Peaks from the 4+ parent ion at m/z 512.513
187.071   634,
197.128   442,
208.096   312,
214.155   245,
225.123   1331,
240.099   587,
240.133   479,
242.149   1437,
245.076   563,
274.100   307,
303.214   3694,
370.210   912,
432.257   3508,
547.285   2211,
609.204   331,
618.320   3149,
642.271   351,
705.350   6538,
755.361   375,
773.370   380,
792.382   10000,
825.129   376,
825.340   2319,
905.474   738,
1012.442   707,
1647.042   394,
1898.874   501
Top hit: LQQLKDETGELSSADEKR (0.99)
Modified residues: none
Matched intensity: 82%
Backbone bonds with an ion: 9 of 17
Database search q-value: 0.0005
Protein match: Regulator of nonsense transcripts 1 (UPF1, Q92900)
Taxon: Homo sapiens
Observed mass: 2046.023 Da
Order not fixed by the main ion series: L1-Q2, L4-E10, K17-R18
Peak identities: 187.071 [internal-GE], 214.155 [a2], 225.123 [b2-NH3], 242.149 [b2], 245.076 [internal-DE], 303.214 [y2], 370.210 [b3], 432.257 [y3], 547.285 [y4], 618.320 [y5], 705.350 [y6], 792.382 [y7], 905.474 [y8]

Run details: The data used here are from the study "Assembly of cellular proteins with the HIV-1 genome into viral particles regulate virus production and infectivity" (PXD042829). The sample under study is from Homo sapiens. Sample conditions: strain: SupT1; material: virion RNA interactome capture eluate (oligo(dT) capture of purified viral particles). The protease here was trypsin. Instrument = Q Exactive. Where isotope peaks gave a fragment's charge, it was converted to its singly charged m/z.